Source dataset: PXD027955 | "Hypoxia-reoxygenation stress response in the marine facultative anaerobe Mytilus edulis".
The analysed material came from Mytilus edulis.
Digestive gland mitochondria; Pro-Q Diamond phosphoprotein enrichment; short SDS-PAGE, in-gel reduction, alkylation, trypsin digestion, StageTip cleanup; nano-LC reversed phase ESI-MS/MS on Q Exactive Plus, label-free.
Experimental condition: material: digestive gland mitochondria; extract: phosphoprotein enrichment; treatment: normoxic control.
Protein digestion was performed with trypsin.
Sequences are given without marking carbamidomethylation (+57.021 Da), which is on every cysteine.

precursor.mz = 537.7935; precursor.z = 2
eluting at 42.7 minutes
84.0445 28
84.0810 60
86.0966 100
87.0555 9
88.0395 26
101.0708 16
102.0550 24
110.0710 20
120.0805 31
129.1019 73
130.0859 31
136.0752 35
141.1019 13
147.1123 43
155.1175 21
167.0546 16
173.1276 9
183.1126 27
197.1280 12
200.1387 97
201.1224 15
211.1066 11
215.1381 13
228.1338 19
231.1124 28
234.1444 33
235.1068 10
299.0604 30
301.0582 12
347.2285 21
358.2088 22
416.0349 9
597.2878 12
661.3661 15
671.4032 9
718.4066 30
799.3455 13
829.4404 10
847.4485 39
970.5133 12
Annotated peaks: 147.1123 (y(1) +K), 347.2285 (y(3) +TV), 718.4066 (y(7)), 847.4485 (y(8) +E), 228.1338 (b(2) +NL), 129.1019 (y(1)-H2O), 130.0859 (y(1)-NH3), 829.4404 (y(8)-H2O), 211.1066 (b(2)-NH3), 87.0555 (a(1)), 200.1387 (a(2)), 84.0445 (imm(E-H2O)), 84.0810 (imm(K-NH3)), 86.0966 (imm(L/I)), 102.0550 (imm(E))
Hits:
#1 NLEGNSITVK (90%)
Formula: C45H79N13O17
Calculated monoisotopic mass: 1073.5717 Da
Explained intensity: 56%
Bonds covered: 4 of 9
Observed mass: 1073.572 Da